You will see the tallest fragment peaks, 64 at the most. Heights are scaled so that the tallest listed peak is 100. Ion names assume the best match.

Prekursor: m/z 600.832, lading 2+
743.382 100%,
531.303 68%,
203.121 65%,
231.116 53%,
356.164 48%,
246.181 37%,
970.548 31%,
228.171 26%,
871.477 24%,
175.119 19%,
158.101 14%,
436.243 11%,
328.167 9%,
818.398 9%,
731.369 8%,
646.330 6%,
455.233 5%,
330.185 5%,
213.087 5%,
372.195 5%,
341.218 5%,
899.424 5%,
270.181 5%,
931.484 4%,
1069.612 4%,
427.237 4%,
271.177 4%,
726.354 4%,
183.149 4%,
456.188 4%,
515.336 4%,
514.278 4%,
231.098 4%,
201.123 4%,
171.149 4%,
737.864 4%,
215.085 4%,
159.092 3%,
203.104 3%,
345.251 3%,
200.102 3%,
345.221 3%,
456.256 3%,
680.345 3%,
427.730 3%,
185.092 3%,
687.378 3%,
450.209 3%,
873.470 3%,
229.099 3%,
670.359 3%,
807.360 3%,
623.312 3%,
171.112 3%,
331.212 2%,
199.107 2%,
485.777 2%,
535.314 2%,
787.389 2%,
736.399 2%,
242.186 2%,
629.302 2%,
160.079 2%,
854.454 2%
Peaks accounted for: [(743.38, "y6"), (531.30, "y4"), (203.12, "a2"), (231.12, "b2"), (970.55, "y8"), (228.17, "VK internal"), (871.48, "y7"), (175.12, "y1"), (436.24, "y7++"), (646.33, "y5"), (330.19, "b3"), (213.09, "PD internal"), (372.20, "y6++"), (1069.61, "y9"), (427.24, "y7-H2O++"), (271.18, "y2-NH3"), (726.35, "y6-NH3"), (456.19, "PDWG internal"), (514.28, "y4-NH3"), (159.09, "W immonium"), (345.22, "y3"), (427.73, "y7-NH3++"), (185.09, "PD-CO internal"), (670.36, "b6"), (171.11, "GI internal"), (485.78, "y8++"), (535.31, "y9++"), (629.30, "y5-NH3"), (854.45, "y7-NH3")]
Call: MVVKPDWGIR, 0.99
Mods: none
Elemental formula: C55H89N15O13S
Bond coverage: 8 of 9
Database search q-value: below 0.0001
Organism: Ruegeria pomeroyi
Stretches of unproven order: G8-I9

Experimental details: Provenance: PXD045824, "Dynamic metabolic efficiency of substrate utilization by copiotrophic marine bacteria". The study covers Alteromonas macleodii and Ruegeria pomeroyi DSS-3. Experimental condition: strain: DSS-3; material: cells; medium: glucose + acetate. The protease here was trypsin. For these measurements the instrument was Orbitrap Fusion.